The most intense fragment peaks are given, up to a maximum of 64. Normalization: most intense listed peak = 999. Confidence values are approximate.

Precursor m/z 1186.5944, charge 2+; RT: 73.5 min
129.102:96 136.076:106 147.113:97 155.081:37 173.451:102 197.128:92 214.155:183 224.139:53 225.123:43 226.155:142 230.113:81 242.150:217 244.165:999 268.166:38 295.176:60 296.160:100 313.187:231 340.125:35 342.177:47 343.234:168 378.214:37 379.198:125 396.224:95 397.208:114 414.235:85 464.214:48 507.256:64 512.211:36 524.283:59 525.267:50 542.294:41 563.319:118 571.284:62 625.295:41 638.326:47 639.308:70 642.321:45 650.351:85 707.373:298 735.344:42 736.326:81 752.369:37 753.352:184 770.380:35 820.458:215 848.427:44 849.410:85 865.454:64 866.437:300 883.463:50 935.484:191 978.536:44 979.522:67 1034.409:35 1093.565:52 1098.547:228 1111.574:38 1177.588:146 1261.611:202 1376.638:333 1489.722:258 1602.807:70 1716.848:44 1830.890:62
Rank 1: QLATQNNLLDYYDLGSGYVPK, 99%
PTMs: none
Share of listed intensity explained: 87%
Taxon: Sulfurospirillum multivorans
Observed mass: 2371.174 Da
Matched peaks: 147.113 -> y1; 244.165 -> y2; 343.234 -> y3; 563.319 -> y5; 650.351 -> y6; 707.373 -> y7; 820.458 -> y8; 935.484 -> y9; 1098.547 -> y10; 1261.611 -> y11; 1376.638 -> y12; 1489.722 -> y13; 1602.807 -> y14; 1716.848 -> y15; 1830.890 -> y16; 242.150 -> b2; 313.187 -> b3; 414.235 -> b4; 542.294 -> b5; 770.380 -> b7; 883.463 -> b8; 1111.574 -> b10; 129.102 -> y1-H2O; 226.155 -> y2-H2O; 224.139 -> b2-H2O; 225.123 -> b2-NH3; 295.176 -> b3-H2O; 296.160 -> b3-NH3; 396.224 -> b4-H2O; 397.208 -> b4-NH3; 524.283 -> b5-H2O; 525.267 -> b5-NH3; 638.326 -> b6-H2O; 639.308 -> b6-NH3; 752.369 -> b7-H2O; 753.352 -> b7-NH3; 865.454 -> b8-H2O; 866.437 -> b8-NH3; 978.536 -> b9-H2O; 979.522 -> b9-NH3; 1093.565 -> b10-H2O; 214.155 -> a2; 1177.588 -> prec-H2O^2+; 197.128 -> int(VP); 230.113 -> int(TQ); 342.177 -> int(NNL); 136.076 -> imm(Y)

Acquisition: Species in the dataset: Sulfurospirillum multivorans and Sulfurospirillum cavolei NBRC 109482. Sample details: material: cells; extract: crude extract, short SDS gel cleanup. The protease here was trypsin. Mass spectrometer: Orbitrap Fusion. Fragmentation method: HCD.